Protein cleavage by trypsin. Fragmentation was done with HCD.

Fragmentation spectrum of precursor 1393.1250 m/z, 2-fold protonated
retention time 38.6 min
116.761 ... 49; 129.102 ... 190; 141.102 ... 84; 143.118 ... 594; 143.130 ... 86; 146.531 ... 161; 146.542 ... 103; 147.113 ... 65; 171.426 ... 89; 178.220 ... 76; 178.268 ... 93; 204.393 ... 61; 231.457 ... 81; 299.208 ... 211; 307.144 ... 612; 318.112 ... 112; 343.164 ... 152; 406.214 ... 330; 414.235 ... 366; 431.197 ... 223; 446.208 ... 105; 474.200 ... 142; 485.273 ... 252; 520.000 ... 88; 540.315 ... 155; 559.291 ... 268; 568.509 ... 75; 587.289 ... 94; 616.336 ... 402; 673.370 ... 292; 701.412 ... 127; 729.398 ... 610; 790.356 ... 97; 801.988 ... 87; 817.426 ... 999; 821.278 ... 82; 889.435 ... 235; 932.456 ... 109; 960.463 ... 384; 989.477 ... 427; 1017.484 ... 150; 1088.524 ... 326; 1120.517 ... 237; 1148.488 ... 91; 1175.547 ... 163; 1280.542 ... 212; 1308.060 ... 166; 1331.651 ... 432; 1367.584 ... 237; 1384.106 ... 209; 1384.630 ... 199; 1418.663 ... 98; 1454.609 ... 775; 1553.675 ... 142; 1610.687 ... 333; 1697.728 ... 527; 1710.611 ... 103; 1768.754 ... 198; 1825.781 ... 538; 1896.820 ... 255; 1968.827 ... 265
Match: [Carbamidomethyl]-IKDAMIC[Carbamidomethyl]AGASGVSSC[Carbamidomethyl]MGDSGGPLVC[Carbamidomethyl]K
Assignment confidence: strong
Molecular formula: C111H189N33O40S5 | Calculated monoisotopic mass: 2784.2373 Da | Precursor mass error: -0.7 ppm | Cleavages seen: 22 of 26 | Stretches of unproven order: M5-I6, S20-G21, G22-L24
Identified fragments: 129.102 y1-H2O | 143.118 a1 | 147.113 y1 | 299.208 b2 | 307.144 y2 | 318.112 int DAM | 406.214 y3 | 414.235 b3 | 431.197 int DAMI | 446.208 int KDAM | 485.273 b4 | 673.370 y6 | 729.398 b6 | 817.426 y8 | 889.435 b7 | 932.456 y9 | 960.463 b8 | 989.477 y10 | 1017.484 b9 | 1088.524 b10 | 1120.517 y11 | 1175.547 b11 | 1280.542 y12 | 1308.060 y26²⁺ | 1331.651 b13 | 1367.584 y13 | 1384.106 p-H2O²⁺ | 1384.630 p-NH3²⁺ | 1418.663 b14 | 1454.609 y14 | 1553.675 y15 | 1610.687 y16 | 1697.728 y17 | 1768.754 y18 | 1825.781 y19 | 1896.820 y20 | 1968.827 b19